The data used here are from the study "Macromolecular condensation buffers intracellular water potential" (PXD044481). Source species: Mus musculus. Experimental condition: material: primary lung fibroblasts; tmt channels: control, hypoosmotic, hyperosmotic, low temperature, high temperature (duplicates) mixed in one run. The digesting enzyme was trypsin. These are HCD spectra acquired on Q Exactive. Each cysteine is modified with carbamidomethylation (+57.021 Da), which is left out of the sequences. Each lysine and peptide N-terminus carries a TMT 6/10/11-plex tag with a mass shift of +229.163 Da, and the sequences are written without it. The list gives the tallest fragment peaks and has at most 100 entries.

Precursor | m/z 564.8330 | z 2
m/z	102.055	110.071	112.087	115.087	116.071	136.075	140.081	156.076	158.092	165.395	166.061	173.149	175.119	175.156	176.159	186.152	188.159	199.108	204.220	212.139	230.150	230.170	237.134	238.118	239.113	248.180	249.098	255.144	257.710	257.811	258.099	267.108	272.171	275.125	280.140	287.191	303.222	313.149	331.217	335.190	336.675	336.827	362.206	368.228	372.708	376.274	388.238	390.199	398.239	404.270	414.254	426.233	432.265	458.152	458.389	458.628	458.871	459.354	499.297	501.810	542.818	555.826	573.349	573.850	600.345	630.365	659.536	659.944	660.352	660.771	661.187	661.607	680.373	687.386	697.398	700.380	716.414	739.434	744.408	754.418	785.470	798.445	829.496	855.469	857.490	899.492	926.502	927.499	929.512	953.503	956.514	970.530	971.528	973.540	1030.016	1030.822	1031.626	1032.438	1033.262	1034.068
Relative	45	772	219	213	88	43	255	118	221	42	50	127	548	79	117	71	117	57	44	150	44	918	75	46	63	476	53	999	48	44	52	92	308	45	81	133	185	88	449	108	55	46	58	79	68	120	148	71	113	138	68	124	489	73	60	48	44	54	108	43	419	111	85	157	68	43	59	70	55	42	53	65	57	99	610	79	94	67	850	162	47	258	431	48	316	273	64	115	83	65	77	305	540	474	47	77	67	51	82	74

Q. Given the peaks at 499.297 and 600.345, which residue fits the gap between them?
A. The step is 101.048; threonine (T) has residue mass 101.048 and matches it.

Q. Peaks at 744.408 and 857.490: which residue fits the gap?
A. The gap amounts to 113.082; the matching residue is leucine or isoleucine (L/I) at residue mass 113.084.

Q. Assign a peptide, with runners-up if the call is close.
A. TTPTGGLPR
Estimated probability: 99%

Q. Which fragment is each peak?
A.
| m/z | ion |
|---|---|
| 112.09 | R-NH3 immonium |
| 158.09 | y1-NH3 |
| 175.12 | y1 |
| 230.17 | intact tag |
| 255.14 | y2-NH3 |
| 272.17 | y2 |
| 303.22 | a1 |
| 313.15 | PTGG internal |
| 331.22 | b1 |
| 368.23 | y3-NH3 |
| 404.27 | a2 |
| 414.25 | b2-H2O |
| 426.23 | PTGGL internal |
| 432.27 | b2 |
| 499.30 | y5 |
| 555.83 | prec-H2O(2+) |
| 600.35 | y6 |
| 630.37 | b4 |
| 680.37 | y7-NH3 |
| 687.39 | b5 |
| 697.40 | y7 |
| 716.41 | a6 |
| 744.41 | b6 |
| 798.45 | y8 |
| 829.50 | a7 |
| 857.49 | b7 |

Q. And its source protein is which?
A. Zinc finger protein Pegasus (Ikzf5, Q8BU00), residues 233 to 241.

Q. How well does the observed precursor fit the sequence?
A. Computed m/z 564.8324, giving +1.1 ppm error.